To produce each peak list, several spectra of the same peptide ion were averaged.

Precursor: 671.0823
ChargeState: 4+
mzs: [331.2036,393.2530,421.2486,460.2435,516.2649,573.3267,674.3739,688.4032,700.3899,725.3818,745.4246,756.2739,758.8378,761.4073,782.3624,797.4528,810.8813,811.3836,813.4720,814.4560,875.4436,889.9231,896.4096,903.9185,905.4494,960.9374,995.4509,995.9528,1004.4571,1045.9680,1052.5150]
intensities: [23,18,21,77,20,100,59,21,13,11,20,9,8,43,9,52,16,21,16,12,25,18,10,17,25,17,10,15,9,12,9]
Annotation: [(331.2036, "y3 +GVR"), (460.2435, "y4 +E"), (573.3267, "y5 +L"), (674.3739, "y6 +T"), (761.4073, "y7 +S"), (875.4436, "y8 +N"), (758.8378, "y13++"), (421.2486, "b4"), (688.4032, "b7 +PAV"), (745.4246, "b8 +G"), (905.4494, "b9 +C[Carbamidomethyl]"), (1052.5150, "b10 +F"), (782.3624, "b14++"), (810.8813, "b15++ +G"), (903.9185, "b16++ +W"), (960.9374, "b17++ +N"), (1004.4571, "b18++ +S"), (995.4509, "b18-H2O++"), (1045.9680, "b19-H2O++"), (393.2530, "a4"), (811.3836, "b15++ isotope"), (995.9528, "b18-H2O++ isotope")]
Putative peptide: VLAHPAVGC[Carbamidomethyl]FLTHC[Carbamidomethyl]GWNSTLEGVR
Probability: 99%
Monoisotopic mass: 2680.3002 Da
Backbone bonds with an ion: 14 of 23
Order not fixed by the main ion series: V1-H4, P5-V7, T12-C14, G22-R24

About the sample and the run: Origin (species): Zea mays. Which fragmentation method? CID.